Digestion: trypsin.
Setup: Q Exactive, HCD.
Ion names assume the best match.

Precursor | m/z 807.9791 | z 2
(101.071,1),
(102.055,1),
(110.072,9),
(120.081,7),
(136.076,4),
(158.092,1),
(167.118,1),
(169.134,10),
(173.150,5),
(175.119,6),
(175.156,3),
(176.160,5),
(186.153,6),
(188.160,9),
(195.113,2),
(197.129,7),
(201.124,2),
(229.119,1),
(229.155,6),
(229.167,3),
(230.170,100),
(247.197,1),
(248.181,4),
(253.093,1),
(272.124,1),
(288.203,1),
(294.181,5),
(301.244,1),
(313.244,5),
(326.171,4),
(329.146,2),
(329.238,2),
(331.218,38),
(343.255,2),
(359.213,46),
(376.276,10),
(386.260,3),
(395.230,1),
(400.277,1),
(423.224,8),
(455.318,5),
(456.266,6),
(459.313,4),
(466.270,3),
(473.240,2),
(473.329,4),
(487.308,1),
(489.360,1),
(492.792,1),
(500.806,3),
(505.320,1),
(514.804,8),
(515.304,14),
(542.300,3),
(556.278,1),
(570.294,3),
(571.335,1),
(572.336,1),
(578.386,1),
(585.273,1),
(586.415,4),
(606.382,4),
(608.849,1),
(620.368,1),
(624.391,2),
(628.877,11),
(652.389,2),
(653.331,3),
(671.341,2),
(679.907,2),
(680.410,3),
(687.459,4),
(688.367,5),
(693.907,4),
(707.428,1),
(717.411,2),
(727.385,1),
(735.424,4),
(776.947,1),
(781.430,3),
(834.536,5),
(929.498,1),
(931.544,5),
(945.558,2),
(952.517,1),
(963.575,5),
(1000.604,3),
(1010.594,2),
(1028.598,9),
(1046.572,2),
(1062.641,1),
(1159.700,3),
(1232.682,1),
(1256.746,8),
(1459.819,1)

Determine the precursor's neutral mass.
1613.944 Da, obtained as 2 × (m/z − 1.00728).

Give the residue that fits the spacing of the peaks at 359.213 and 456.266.
The gap is 97.053, which matches proline (P), residue mass 97.053.

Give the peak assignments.
229.155 y_2 | 586.415 y_3 | 687.459 y_4 | 834.536 y_5 | 963.575 y_6 | 1062.641 y_7 | 1159.700 y_8 | 1256.746 y_9 | 628.877 y_9 2+ | 359.213 b_1 | 456.266 b_2 | 652.389 b_4 | 781.430 b_5 | 693.907 b_8 2+ | 945.558 y_6-H2O | 620.368 y_9-NH3 2+ | 331.218 a_1 | 624.391 a_4 | 294.181 int(PPV) | 326.171 int(PVE) | 423.224 int(PPVE) | 473.240 int(PVEF) | 570.294 int(PPVEF) | 606.382 int(FTK(tmt)) | 671.341 int(PPVEFT) | 735.424 int(EFTK(tmt)) | 931.544 int(PVEFTK(tmt)) | 102.055 immonium E | 120.081 immonium F | 230.170 intact tag

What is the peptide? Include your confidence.
(tmt)-EPPVEFTK(tmt)PL [0.99]

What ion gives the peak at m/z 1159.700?
m/z 1159.700: y_8, the last 8 residues (PVEFTKPL), charge 1+.

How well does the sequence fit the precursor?
A theoretical m/z of 807.9790 puts the error at +0.1 ppm.

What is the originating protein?
Titin (Ttn, A2ASS6), residues 14071 to 14080.

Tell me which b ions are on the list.
b1, b2, b4, b5 and b8.